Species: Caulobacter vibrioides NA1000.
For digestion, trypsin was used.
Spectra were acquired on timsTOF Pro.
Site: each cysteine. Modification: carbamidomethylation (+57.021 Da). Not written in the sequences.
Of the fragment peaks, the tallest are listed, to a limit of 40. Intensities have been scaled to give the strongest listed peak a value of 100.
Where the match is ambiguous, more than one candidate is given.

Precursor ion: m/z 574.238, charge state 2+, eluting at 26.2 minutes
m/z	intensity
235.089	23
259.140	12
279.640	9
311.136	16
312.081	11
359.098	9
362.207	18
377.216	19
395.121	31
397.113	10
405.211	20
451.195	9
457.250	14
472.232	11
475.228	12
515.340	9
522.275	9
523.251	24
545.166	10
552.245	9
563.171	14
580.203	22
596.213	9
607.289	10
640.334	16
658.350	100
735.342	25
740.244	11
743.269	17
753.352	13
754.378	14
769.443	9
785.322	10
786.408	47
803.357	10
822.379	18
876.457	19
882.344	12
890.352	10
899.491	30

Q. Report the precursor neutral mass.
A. Take the m/z, subtract 1.00728, multiply what remains by 2, and you get 1146.461 Da.

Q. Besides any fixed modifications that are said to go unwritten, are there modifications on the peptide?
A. No, none to report.

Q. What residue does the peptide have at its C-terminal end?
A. The residue is glutamate (E).

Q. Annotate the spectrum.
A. y2 +SE = 235.089, y3 +C = 395.121, y5 +GQ = 580.203, y6 +Y = 743.269, y7 +F = 890.352, b4 = 405.211, b7 +YGQ = 753.352, y5-NH3 = 563.171, b6-H2O = 607.289, b7-H2O = 735.342, a4 = 377.216

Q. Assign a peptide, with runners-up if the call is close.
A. TGVFYGQCSE
Probability: 0.99

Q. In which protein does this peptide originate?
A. Cytochrome c oxidase subunit 2 (coxB, A0A0H3CF54), residues 231 to 240.

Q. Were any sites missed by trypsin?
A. None were missed.